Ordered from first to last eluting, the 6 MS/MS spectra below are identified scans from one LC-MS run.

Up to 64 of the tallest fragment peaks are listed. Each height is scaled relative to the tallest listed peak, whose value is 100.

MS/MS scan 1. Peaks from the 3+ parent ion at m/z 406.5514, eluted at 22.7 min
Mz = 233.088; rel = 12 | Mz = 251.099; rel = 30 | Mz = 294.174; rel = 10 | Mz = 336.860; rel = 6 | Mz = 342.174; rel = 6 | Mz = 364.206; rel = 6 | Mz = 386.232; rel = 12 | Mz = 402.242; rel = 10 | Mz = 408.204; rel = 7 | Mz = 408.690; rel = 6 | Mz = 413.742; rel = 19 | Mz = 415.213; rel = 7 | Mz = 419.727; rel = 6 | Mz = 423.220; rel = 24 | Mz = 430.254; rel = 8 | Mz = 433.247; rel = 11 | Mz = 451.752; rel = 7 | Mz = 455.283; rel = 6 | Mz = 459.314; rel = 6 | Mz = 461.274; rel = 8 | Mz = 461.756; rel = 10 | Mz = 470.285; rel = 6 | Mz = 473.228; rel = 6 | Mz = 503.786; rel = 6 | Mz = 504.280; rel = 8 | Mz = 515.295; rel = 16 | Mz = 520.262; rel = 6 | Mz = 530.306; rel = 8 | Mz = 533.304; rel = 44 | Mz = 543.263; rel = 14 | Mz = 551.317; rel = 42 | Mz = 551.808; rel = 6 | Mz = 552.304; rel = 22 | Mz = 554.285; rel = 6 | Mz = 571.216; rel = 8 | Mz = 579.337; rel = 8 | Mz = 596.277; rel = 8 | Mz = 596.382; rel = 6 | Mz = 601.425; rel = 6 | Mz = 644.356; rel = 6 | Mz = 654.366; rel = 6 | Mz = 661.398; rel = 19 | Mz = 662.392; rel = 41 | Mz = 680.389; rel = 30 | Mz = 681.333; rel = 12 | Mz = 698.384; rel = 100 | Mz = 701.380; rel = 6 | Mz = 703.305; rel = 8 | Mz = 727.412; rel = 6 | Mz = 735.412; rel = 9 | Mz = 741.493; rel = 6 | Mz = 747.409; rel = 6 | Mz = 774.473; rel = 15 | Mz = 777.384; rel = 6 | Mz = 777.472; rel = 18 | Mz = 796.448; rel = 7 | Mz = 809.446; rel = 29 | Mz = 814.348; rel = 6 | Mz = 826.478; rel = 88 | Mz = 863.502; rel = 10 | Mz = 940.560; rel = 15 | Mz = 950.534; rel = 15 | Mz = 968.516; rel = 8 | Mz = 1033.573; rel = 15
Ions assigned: 698.38 (y5); 826.48 (y6); 533.30 (y4-H2O); 551.32 (y4); 251.10 (a2); 809.45 (y6-NH3); 423.22 (y3); 413.74 (y6^2+); 386.23 (internal KEK); 294.17 (y2); 461.27 (y7-H2O^2+); 551.81 (y8^2+); 470.29 (y7^2+)
Top candidate: DYLKFKEKF
Match probability: 99%
Modified residues: none
Chemical formula: C60H88N12O15
Theoretical neutral mass: 1216.6492 Da
Observed mass: 1216.632 Da
Order not fixed by the main ion series: K8-F9

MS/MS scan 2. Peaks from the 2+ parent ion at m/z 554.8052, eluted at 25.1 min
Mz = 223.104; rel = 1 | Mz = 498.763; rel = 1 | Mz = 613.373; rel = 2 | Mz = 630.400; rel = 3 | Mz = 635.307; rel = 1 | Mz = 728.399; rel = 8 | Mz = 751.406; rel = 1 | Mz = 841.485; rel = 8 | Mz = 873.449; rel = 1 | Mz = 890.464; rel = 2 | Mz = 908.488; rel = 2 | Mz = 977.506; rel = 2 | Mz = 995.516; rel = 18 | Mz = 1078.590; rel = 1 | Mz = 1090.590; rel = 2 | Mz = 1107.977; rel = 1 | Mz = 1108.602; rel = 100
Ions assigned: 1108.60 (parent); 728.40 (y6-NH3); 841.49 (y7-NH3); 630.40 (y5); 890.46 (b7); 977.51 (b8); 613.37 (y5-NH3); 873.45 (b7-NH3); 223.10 (a2); 635.31 (b5)
Top candidate: SYLDRVRSL
Match probability: 99%
Modified residues: none
Chemical formula: C48H81N15O15
Theoretical neutral mass: 1107.6037 Da
Observed mass: 1107.596 Da
Order not fixed by the main ion series: S1-D4, V6-R7

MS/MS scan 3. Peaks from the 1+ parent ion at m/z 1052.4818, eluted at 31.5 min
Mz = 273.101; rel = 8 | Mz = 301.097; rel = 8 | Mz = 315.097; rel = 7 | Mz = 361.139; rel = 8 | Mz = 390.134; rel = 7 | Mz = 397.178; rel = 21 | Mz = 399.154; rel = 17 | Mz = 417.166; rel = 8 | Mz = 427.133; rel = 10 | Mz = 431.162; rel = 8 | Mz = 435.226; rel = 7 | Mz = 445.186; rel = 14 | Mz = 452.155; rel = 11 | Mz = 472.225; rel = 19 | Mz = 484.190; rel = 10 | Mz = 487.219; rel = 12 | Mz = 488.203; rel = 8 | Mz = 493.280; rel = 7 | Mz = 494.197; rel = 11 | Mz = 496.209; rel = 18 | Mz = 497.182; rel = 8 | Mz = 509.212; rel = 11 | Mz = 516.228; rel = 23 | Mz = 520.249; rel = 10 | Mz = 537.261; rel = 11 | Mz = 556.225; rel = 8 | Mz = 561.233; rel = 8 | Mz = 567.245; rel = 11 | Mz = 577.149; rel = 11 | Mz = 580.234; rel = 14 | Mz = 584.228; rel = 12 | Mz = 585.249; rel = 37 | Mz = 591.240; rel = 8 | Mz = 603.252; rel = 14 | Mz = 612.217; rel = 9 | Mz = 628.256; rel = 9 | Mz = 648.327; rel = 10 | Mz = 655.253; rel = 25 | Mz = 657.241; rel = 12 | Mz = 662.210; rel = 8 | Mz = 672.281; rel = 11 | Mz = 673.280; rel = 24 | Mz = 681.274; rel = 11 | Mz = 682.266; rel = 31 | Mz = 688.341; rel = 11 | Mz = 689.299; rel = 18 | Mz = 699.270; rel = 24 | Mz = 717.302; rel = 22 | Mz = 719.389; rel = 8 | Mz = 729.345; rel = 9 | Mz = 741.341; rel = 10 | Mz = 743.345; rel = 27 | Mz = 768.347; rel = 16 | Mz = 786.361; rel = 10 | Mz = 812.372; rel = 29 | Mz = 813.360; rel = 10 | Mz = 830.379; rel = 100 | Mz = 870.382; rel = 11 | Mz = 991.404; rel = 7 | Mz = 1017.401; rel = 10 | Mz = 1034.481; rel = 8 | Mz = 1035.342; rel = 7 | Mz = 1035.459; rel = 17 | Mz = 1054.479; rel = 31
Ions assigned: 830.38 (b8); 585.25 (b6-H2O); 812.37 (b8-H2O); 699.27 (b7-H2O); 516.23 (b5); 717.30 (b7); 689.30 (a7); 1035.46 (parent-NH3); 445.19 (b4); 603.25 (b6); 537.26 (y5); 870.38 (b9-NH3); 813.36 (b8-NH3); 520.25 (y5-NH3); 1034.48 (parent-H2O)
Top candidate: TEVDASNIGF
Match probability: 99%
Modified residues: none
Chemical formula: C45H69N11O18
Theoretical neutral mass: 1051.4822 Da
Observed mass: 1051.475 Da
Order not fixed by the main ion series: T1-D4, G9-F10

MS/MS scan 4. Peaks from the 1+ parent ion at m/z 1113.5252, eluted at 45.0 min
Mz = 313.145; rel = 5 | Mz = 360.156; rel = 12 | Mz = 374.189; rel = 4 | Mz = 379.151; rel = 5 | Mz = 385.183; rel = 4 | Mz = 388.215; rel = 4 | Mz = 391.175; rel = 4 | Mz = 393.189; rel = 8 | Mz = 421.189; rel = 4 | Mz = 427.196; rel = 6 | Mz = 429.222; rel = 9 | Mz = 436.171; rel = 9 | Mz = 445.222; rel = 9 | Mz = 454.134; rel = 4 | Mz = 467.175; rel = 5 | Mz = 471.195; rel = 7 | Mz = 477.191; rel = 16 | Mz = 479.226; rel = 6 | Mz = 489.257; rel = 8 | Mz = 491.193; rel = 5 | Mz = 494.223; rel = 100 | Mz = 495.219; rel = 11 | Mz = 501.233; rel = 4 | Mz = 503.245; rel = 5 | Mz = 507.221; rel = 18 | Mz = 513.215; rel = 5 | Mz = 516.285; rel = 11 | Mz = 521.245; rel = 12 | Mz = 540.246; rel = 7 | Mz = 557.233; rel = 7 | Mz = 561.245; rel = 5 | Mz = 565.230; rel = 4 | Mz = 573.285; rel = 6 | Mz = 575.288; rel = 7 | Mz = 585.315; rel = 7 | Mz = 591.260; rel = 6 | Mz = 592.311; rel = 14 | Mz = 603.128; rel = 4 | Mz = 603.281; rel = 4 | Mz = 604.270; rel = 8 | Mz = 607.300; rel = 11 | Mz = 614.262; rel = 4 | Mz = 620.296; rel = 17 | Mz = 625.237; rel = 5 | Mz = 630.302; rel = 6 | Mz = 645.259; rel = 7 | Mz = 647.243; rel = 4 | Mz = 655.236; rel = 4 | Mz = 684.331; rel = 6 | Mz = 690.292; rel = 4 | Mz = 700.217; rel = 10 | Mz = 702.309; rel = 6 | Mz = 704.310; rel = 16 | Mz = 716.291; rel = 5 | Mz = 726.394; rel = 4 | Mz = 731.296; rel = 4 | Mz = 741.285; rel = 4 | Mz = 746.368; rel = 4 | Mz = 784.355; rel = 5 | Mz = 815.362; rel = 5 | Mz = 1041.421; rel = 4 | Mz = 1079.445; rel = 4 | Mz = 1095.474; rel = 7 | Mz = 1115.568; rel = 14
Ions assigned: 494.22 (y4); 507.22 (b4); 620.30 (b5); 477.19 (y4-NH3); 592.31 (a5); 360.16 (b3); 495.22 (y4 isotope); 607.30 (y5); 489.26 (internal EVFL); 1095.47 (parent-H2O); 479.23 (a4); 379.15 (y3-H2O); 313.15 (internal PQS)
Top candidate: MEVFLPQSY
Match probability: 90%
Modified residues: none
Chemical formula: C52H76N10O15S
Theoretical neutral mass: 1112.5212 Da
Observed mass: 1112.518 Da
Order not fixed by the main ion series: M1-V3, P6-Y9

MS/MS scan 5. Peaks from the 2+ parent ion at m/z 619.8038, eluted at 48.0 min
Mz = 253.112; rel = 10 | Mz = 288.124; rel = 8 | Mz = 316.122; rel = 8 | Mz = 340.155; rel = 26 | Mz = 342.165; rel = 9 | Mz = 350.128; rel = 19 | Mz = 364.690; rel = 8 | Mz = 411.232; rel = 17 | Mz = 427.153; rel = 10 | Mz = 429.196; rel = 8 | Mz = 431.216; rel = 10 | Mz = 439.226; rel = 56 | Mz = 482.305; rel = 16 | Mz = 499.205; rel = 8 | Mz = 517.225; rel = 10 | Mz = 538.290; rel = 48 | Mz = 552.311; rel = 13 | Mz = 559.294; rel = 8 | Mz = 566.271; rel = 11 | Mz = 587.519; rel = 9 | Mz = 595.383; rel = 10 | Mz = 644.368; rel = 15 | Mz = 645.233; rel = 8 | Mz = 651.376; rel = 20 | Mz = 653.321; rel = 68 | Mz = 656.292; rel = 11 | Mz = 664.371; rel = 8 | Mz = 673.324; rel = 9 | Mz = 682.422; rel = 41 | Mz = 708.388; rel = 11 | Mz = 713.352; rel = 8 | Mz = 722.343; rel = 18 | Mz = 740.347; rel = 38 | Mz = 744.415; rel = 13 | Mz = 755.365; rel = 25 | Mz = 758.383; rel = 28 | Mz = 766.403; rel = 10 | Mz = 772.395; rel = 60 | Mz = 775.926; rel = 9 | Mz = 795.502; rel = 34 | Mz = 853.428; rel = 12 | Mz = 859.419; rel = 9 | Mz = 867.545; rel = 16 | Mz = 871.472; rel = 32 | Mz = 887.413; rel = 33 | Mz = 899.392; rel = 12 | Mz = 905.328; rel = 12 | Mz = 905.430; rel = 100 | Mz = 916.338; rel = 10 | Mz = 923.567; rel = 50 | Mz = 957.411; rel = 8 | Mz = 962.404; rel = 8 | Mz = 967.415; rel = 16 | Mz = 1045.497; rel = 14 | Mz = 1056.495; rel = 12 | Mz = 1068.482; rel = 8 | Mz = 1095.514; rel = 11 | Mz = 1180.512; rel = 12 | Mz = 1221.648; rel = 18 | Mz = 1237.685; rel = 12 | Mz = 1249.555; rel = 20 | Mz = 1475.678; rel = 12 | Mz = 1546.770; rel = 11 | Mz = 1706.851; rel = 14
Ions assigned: 905.43 (y8); 653.32 (internal PQNVVD); 772.40 (b7); 439.23 (internal PQNV); 538.29 (internal PQNVV); 887.41 (y8-H2O); 871.47 (b8); 340.16 (internal PQN); 755.37 (b7-NH3); 350.13 (y3-H2O); 1056.50 (b10-NH3); 853.43 (b8-H2O); 656.29 (b6-NH3); 566.27 (y5); 431.22 (b4); 253.11 (y2); 673.32 (b6); 559.29 (b5)
Top candidate: GYLPQNVVDSF
Match probability: 99%
Modified residues: none
Chemical formula: C57H83N13O18
Theoretical neutral mass: 1237.5979 Da
Observed mass: 1237.593 Da
Order not fixed by the main ion series: G1-L3, S10-F11

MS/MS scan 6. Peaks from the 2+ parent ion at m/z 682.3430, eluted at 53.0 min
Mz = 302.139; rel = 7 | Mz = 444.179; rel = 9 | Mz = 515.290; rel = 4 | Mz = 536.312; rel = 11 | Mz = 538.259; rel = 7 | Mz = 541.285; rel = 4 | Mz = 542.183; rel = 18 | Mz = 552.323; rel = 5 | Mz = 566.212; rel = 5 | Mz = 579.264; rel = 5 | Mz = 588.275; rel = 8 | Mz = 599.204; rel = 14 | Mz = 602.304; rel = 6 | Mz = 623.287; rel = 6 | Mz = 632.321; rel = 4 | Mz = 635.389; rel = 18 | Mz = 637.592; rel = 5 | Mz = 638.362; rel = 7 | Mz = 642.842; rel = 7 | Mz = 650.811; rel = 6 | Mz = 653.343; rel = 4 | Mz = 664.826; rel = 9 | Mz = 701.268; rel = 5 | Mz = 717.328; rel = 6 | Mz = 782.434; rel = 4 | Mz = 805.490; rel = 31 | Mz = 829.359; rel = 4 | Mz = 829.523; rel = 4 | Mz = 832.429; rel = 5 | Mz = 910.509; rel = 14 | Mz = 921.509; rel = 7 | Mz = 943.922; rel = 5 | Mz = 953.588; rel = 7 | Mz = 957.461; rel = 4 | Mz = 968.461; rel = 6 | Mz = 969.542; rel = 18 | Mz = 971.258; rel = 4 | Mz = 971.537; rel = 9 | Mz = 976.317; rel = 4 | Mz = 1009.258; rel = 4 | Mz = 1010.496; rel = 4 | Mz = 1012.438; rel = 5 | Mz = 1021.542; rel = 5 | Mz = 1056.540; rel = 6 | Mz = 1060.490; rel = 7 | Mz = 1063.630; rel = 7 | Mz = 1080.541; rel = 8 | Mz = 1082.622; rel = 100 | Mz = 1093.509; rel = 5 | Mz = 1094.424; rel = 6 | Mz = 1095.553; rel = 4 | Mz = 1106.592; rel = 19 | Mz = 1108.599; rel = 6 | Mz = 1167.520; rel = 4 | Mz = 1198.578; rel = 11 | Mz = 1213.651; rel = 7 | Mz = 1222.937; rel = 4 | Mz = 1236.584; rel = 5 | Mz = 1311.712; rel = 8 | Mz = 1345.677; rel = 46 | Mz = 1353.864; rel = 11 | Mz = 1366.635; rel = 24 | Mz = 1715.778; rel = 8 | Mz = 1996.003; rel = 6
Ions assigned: 805.49 (y7); 1106.59 (y9); 635.39 (y5); 542.18 (b4-NH3); 599.20 (b5-NH3); 536.31 (y4); 1198.58 (b10); 444.18 (b3); 1080.54 (b9-NH3)
Top candidate: QEWDGLVRITF
Match probability: 99%
Modified residues: none
Chemical formula: C63H94N16O18
Theoretical neutral mass: 1362.6932 Da
Observed mass: 1362.671 Da
Order not fixed by the main ion series: Q1-E2, G5-L6, R8-T10

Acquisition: The sample under study is from Homo sapiens. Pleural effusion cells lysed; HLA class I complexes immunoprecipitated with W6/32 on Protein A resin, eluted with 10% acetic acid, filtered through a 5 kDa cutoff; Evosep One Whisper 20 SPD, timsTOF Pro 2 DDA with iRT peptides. Sample details: material: pleural effusion cells; clinical group: epithelioid malignant pleural mesothelioma; extract: HLA class I peptides (W6/32 immunoprecipitation). No protease was added before measurement. The spectra were recorded on Bruker Daltonics timsTOF series.